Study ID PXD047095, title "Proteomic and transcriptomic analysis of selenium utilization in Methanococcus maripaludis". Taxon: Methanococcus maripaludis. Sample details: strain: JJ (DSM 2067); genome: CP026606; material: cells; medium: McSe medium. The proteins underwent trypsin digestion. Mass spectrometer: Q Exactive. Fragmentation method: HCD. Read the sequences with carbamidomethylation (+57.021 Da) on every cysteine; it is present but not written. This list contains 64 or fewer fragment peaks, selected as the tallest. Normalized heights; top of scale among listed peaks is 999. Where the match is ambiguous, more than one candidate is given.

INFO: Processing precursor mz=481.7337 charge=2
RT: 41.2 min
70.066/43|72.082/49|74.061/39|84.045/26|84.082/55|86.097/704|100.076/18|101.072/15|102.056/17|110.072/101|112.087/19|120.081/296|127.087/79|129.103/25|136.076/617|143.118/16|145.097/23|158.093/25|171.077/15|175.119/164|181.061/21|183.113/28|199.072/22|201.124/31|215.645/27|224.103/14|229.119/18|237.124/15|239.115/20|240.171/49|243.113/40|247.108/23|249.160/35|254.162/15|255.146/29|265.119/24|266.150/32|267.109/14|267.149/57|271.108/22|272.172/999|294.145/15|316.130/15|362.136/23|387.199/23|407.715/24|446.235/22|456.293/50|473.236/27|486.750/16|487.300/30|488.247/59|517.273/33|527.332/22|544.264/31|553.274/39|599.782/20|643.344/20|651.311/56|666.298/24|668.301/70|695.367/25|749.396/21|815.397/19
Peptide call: [-17.0265]-QSLYTDPR
Confidence: very high
Modifications: cyclisation to pyroglutamate on the N-terminus
Calculated mass: 961.4505 Da
Error: +2.4 ppm
Explained intensity: 66%
Measured neutral mass: 961.453 Da
Matched peaks: immonium P (70.066); immonium T (74.061); a1 (84.045); immonium L/I (86.097); immonium Q (101.072); immonium R-NH3 (112.087); immonium Y (136.076); y1-NH3 (158.093); a2 (171.077); y1 (175.119); b2-H2O (181.061); internal-SL-H2O (183.113); b2 (199.072); internal-SL (201.124); internal-YT-CO (237.124); internal-YT-H2O (247.108); y2-H2O (254.162); y2-NH3 (255.146); internal-YT (265.119); y2 (272.172); b3-H2O (294.145); y3 (387.199); y4 (488.247); y5 (651.311)